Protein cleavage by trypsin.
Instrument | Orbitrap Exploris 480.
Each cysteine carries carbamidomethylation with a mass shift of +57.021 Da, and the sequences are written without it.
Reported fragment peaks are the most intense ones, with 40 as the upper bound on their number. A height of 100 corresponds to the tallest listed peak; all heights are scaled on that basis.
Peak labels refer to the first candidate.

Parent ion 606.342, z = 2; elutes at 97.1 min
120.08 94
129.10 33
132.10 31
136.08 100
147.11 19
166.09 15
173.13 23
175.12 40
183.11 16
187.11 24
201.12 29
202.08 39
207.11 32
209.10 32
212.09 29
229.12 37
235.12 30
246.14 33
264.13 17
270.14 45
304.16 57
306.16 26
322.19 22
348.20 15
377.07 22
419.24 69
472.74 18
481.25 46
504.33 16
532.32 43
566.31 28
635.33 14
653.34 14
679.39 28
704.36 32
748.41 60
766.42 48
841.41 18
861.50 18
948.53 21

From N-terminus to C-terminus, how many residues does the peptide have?
Residue count: 11.

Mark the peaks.
y1 132.10
y2 246.14
b3 348.20
b4 419.24
b5 532.32
b6 679.39
b7 766.42
y2-NH3 229.12
b7-H2O 748.41
b8-H2O 861.50
b9-H2O 948.53
a5 504.33
internal PHA 306.16
internal HAI 322.19
internal PHAIF 566.31
internal PHAIFS 653.34
imm. F 120.08

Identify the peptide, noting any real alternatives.
IPHAIFSLSNL
Probability: 99%